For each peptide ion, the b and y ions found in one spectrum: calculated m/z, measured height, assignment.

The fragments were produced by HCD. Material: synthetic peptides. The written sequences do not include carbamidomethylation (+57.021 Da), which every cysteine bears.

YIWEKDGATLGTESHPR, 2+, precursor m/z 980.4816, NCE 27
1497.729(16) y14
1368.687(35) y13
1240.592(84) y12
1125.565(81) y11
1068.543(9) y10
997.506(52) y9
963.457(38) b8
898.950(13) y16++
896.458(32) y8
842.408(100) y15++
835.398(42) b6
783.374(76) y7
749.368(26) y14++
726.353(14) y6
684.847(36) y13++
625.305(10) y5
592.277(45) b4
496.263(25) y4
463.234(22) b3
409.231(10) y3
277.155(20) b2
272.172(53) y2
175.119(15) y1

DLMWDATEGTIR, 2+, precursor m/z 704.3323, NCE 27
1179.546(18) y10
1048.506(100) y9
862.427(94) y8
747.400(54) y7
676.362(29) y6
590.277(25) y10++
575.315(14) y5
546.238(14) b4
524.757(16) y9++
446.272(13) y4
360.159(36) b3
229.118(74) b2
175.119(10) y1

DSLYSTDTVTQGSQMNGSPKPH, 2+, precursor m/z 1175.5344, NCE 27
1568.749(11) y15
1467.701(10) y14
1368.632(74) y13
1268.564(11) b12
1267.585(25) y12
1139.526(100) y11
1118.021(24) y21++
1083.484(13) b10
1082.505(23) y10
1074.505(19) y20++
1017.963(48) y19++
995.473(15) y9
982.436(24) b9
936.431(48) y18++
892.915(34) y17++
883.368(31) b8
867.414(23) y8
842.391(11) y16++
784.878(17) y15++
782.320(16) b7
736.374(32) y7
667.293(8) b6
622.331(32) y6
566.246(13) b5
565.309(12) y5
479.214(20) b4
478.277(49) y4
316.150(38) b3
253.130(68) y2
203.066(8) b2
156.077(7) y1

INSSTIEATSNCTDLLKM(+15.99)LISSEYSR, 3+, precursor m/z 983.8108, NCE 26
1361.649(49) y24++
1318.133(23) y23++
1274.617(29) y22++
1224.093(33) y21++
1167.551(100) y20++
1103.030(56) y19++
1067.511(40) y18++
1016.988(27) y17++
973.471(6) y16++
841.405(6) y7
728.321(5) y6
503.246(7) b5
315.166(14) b3
228.134(27) b2
175.119(5) y1

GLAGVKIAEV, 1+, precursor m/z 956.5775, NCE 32
839.499(30) b9
786.472(6) y8
715.435(8) y7
710.456(50) b8
658.413(4) y6
639.419(100) b7
559.345(49) y5
526.335(21) b6
398.240(84) b5
318.166(3) y3
299.171(67) b4
242.150(11) b3
171.113(8) b2

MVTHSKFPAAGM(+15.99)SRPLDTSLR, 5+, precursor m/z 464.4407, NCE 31
831.418(15) b7
801.446(8) y7
744.385(10) y14++
695.859(10) y13++
684.350(17) b6
660.340(37) y12++
637.805(6) b12++
624.822(62) y11++
614.971(17) b17+++
596.311(37) y10++
591.310(28) y5
588.314(6) y16+++
576.629(8) b16+++
538.934(6) b15+++
522.793(62) y9++
506.583(6) b14+++
500.258(22) b9++
496.593(12) y14+++
476.283(67) y4
464.739(58) b8++
416.213(19) b7++
376.527(4) b11+++
375.235(100) y3
310.162(4) b8+++
288.203(58) y2
238.645(8) y4++
235.115(4) b4++
231.116(24) b2
188.121(5) y3++
175.119(53) y1

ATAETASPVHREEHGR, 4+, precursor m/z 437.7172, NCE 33
752.866(20) y13++
688.345(83) y12++
637.821(61) y11++
602.302(61) y10++
558.786(100) y9++
510.260(13) y8++
460.726(28) y7++
459.232(5) y12+++
401.871(6) y10+++
392.196(7) y6++
372.860(22) y9+++
369.199(12) y3
175.119(12) y1
173.092(54) b2

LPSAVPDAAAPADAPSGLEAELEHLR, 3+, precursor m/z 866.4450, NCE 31
1704.855(23) y16
1536.765(9) y14
1421.738(16) y13
1350.701(85) y12
1253.648(29) y11
1247.627(28) b14
1176.589(23) b13
1166.616(25) y10
1115.061(17) y22++
1109.595(12) y9
1065.527(72) y21++
996.511(49) y8
893.473(76) b10
888.450(20) y17++
867.468(77) y7
852.931(69) y16++
822.436(30) b9
804.405(11) y15++
796.431(21) y6
751.398(10) b8
711.373(20) y13++
675.854(100) y12++
667.389(22) y5
627.328(9) y11++
583.812(12) y10++
554.305(20) y4
468.282(75) b5
425.262(26) y3
369.213(47) b4
298.176(13) b3
288.203(10) y2
211.144(23) b2
175.119(31) y1

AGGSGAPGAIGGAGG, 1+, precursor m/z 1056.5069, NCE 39
739.373(4) b10
656.336(100) y9
626.289(31) b9
559.283(5) y8
555.252(30) b8
502.262(8) y7
498.231(20) b7
431.225(44) y6
401.178(52) b6
330.141(75) b5
318.141(54) y5
273.119(37) b4
261.119(20) y4
204.098(27) y3
186.087(65) b3
133.061(25) y2
129.066(33) b2

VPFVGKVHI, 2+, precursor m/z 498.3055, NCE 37
896.535(6) y8
799.482(45) y7
652.414(59) y6
628.382(10) b6
553.346(49) y5
496.324(4) y4
448.771(27) y8++
443.265(3) b4
400.245(7) y7++
368.229(22) y3
344.197(17) b3
326.711(3) y6++
269.161(100) y2
197.128(27) b2
132.102(11) y1